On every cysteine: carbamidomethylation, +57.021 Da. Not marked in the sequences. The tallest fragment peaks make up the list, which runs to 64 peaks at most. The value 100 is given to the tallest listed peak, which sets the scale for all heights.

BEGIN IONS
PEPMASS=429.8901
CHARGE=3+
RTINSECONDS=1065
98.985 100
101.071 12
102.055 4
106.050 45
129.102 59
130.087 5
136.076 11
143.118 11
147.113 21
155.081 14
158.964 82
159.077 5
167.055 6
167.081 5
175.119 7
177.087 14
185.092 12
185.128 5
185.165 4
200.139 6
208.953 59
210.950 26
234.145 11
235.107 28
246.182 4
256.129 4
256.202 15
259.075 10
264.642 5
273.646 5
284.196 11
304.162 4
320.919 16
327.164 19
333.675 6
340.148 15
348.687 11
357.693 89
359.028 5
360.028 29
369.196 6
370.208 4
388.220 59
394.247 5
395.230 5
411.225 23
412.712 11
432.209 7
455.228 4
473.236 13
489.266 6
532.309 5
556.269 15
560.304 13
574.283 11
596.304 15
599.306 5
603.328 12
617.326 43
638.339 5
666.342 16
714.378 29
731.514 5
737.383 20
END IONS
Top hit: AKGSETPGATPGSK (confident)
Precursor error: +1.4 ppm
From protein: Splicing factor 3B subunit 1 (SF3B1, O75533)
Protein positions: 239-252
Measured neutral mass: 1286.648 Da
Order not shown by the fragments: A1-K2, G3-E5, P11-G12
Peak assignments:
357.693,y8(2+)
388.220,y4
129.102,y1-H2O
617.326,y7
714.378,y8
147.113,y1
327.164,b4-NH3
556.269,b6-H2O
560.304,y6
473.236,b5
234.145,y2
348.687,y8-H2O(2+)
574.283,b6
489.266,y5
200.139,b2
130.087,y1-NH3
102.055,Imm-E
370.208,y4-H2O
256.129,internal TPG
455.228,b5-H2O

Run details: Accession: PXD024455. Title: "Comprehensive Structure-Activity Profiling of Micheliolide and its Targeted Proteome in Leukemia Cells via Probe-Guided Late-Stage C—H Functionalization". The sample was prepared from Homo sapiens. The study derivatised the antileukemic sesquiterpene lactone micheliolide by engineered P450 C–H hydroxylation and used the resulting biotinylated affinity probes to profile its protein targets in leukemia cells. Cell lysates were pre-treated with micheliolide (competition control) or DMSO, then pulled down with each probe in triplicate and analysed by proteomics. Recorded for this sample: strain: M9-ENL1; material: cell lysate; extract: neutravidin pull-down with biotinylated micheliolide probe. Proteins were cut into peptides with trypsin. Run on Q Exactive Plus, fragmented with HCD.